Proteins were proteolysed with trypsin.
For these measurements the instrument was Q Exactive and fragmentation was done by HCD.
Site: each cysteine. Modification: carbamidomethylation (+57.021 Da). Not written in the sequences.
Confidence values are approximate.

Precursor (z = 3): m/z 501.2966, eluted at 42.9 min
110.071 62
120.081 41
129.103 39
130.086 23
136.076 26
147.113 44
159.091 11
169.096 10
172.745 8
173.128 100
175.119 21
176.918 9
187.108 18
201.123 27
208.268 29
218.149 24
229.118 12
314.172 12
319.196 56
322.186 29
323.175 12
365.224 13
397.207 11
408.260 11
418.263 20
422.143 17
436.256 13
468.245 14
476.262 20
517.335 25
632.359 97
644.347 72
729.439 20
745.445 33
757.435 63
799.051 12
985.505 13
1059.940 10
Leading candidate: LAHPGPALLDVVTAK (prob. 0.99)
Modifications: none
Elemental formula: C69H116N18O19
Precursor error: +1.0 ppm
Intensity explained: 65%
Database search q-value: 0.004
Neutral mass: 1500.868 Da
Cleavage: one end was not made by the enzyme
Identified fragments:
| m/z | ion |
|---|---|
| 632.359 | y6 |
| 644.347 | b7 |
| 757.435 | b8 |
| 110.071 | immonium H |
| 319.196 | y3 |
| 147.113 | y1 |
| 129.103 | y1-H2O |
| 745.445 | y7 |
| 322.186 | b3 |
| 201.123 | y2-NH3 |
| 517.335 | y5 |
| 218.149 | y2 |
| 130.086 | y1-NH3 |
| 418.263 | y4 |
| 476.262 | b5 |
| 729.439 | a8 |
| 436.256 | internal PGPAL |
| 314.172 | internal DVV |
| 229.118 | internal LD |
| 169.096 | internal PA |